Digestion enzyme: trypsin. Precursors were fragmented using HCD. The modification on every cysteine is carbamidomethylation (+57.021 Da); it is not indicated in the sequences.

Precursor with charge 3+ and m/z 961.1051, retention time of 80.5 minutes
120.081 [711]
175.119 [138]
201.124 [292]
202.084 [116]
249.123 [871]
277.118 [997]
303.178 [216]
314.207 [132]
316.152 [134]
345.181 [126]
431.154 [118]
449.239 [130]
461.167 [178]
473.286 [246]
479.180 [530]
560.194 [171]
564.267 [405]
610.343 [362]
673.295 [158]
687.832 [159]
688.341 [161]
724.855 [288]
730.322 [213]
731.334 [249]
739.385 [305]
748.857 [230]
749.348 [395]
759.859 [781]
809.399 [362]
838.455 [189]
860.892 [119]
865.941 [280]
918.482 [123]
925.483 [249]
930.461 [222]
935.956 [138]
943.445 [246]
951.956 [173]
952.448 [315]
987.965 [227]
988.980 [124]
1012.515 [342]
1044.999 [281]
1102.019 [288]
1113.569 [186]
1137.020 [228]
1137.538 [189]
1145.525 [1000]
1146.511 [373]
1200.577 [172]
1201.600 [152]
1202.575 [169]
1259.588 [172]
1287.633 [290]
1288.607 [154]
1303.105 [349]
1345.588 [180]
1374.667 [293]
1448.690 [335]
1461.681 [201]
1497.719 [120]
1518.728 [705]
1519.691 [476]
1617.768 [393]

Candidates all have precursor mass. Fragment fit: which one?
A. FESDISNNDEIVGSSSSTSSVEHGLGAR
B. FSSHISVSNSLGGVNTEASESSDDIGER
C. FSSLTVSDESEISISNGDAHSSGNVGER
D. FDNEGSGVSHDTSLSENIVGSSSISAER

A
Matched fragment ions of the b and y series: 27 for A, 1 for B, 1 for C and 1 for D.

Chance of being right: 99%
Assigned peaks: 120.081 imm. F, 175.119 y1, 201.124 internal IS, 202.084 internal SN, 249.123 a2, 277.118 b2, 303.178 y3, 316.152 internal SDI, 431.154 internal SNND, 461.167 b4-H2O, 473.286 y5, 479.180 b4, 610.343 y6, 687.832 y14++, 739.385 y7, 759.859 y16++, 809.399 y17++, 838.455 y8, 865.941 y18++, 925.483 y9, 930.461 y19++, 987.965 y20++, 1012.515 y10, 1044.999 y21++, 1102.019 y22++, 1113.569 y11, 1137.020 y23-NH3++, 1145.525 y23++, 1259.588 y25++, 1287.633 y13, 1303.105 y26++, 1345.588 b12-H2O, 1374.667 y14, 1461.681 y15, 1518.728 y16, 1617.768 y17